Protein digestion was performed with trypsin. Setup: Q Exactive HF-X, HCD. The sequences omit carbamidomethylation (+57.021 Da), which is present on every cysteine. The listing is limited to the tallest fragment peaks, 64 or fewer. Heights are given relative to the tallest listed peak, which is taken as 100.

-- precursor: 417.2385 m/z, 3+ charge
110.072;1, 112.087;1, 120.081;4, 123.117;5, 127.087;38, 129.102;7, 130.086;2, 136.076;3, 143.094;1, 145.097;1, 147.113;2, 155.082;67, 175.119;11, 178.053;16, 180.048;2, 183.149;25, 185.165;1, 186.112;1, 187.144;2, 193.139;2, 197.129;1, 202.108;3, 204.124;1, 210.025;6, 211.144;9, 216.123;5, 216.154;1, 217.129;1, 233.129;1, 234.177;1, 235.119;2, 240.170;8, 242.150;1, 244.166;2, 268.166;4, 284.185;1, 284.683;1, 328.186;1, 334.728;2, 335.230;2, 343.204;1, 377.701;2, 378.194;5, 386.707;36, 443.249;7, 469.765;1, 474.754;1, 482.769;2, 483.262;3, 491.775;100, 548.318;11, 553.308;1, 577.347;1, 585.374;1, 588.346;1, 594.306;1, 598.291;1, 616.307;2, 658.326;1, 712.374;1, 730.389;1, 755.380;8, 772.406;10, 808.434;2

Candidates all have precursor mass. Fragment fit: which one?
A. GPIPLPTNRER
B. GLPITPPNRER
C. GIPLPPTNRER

Answer: A, GPIPLPTNRER.

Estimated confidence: 99%
Peak labels: y8++ 491.78; b2 155.08; a2 127.09; y6++ 386.71; internal PI-CO 183.15; y9++ 548.32; y1 175.12; y6 772.41; internal PI 211.14; y6-NH3 755.38; a3 240.17; y7++ 443.25; y6-NH3++ 378.19; b3 268.17; y8-NH3++ 483.26; y8-H2O++ 482.77; y6-H2O++ 377.70; y8+++ 328.19; immonium R-NH3 112.09; internal PTNRE 598.29; y5-NH3 658.33